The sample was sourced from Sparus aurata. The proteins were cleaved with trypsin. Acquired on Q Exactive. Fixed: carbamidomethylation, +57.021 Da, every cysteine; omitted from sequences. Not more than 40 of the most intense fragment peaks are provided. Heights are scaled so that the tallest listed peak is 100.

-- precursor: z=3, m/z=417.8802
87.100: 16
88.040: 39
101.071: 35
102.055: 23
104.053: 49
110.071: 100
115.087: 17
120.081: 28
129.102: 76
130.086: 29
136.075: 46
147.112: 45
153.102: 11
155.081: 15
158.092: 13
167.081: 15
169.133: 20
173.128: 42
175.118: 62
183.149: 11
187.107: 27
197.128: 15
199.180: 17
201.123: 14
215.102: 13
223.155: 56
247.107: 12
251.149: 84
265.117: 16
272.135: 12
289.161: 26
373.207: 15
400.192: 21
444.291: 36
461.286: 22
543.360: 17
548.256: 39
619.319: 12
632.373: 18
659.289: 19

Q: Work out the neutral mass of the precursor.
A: 1250.619 Da, calculated as (m/z − 1.00728) × 3.

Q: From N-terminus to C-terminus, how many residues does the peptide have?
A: It has 10 residues.

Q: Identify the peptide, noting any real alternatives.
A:
1. HIPLDQMQNR, 0.99

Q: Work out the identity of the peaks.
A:
  175.118 y1 +R
  289.161 y2 +N
  548.256 y4 +MQ
  251.149 b2 +HI
  461.286 b4 +PL
  158.092 y1-NH3
  272.135 y2-NH3
  400.192 y3-NH3
  659.289 y5-NH3
  223.155 a2
  88.040 immonium D
  101.071 immonium Q
  104.053 immonium M
  110.071 immonium H